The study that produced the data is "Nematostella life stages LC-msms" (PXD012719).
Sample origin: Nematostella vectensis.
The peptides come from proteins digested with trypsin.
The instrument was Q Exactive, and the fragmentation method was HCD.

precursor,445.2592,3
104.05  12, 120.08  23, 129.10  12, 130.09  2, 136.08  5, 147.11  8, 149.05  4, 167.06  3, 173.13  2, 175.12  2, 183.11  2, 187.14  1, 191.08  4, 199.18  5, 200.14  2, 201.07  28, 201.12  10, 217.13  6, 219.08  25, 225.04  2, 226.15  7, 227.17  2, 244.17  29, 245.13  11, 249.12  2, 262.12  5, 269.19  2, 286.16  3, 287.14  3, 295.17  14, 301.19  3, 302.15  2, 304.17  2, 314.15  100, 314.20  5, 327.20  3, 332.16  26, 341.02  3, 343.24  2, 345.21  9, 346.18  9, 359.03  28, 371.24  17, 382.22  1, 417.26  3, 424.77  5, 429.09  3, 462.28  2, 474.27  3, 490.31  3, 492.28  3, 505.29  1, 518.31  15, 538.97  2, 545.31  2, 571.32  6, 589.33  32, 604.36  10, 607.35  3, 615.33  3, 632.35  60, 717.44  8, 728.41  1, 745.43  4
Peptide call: RTLFNIPFTPK
Match confidence: 99%
Mods: none
Elemental formula: C64H100N16O15
Error: +0.3 ppm
Share of listed intensity explained: 46%
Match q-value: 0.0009
Taxon: Nematostella vectensis
Precursor neutral mass: 1332.756 Da
What each peak is: 147.11 = y1 | 244.17 = y2 | 345.21 = y3 | 492.28 = y4 | 589.33 = y5 | 295.17 = y5++ | 371.24 = b3 | 518.31 = b4 | 632.35 = b5 | 745.43 = b6 | 129.10 = y1-H2O | 130.09 = y1-NH3 | 226.15 = y2-H2O | 327.20 = y3-H2O | 474.27 = y4-H2O | 571.32 = y5-H2O | 615.33 = b5-NH3 | 728.41 = b6-NH3 | 343.24 = a3 | 490.31 = a4 | 604.36 = a5 | 717.44 = a6 | 346.18 = internal-PFT | 120.08 = immonium F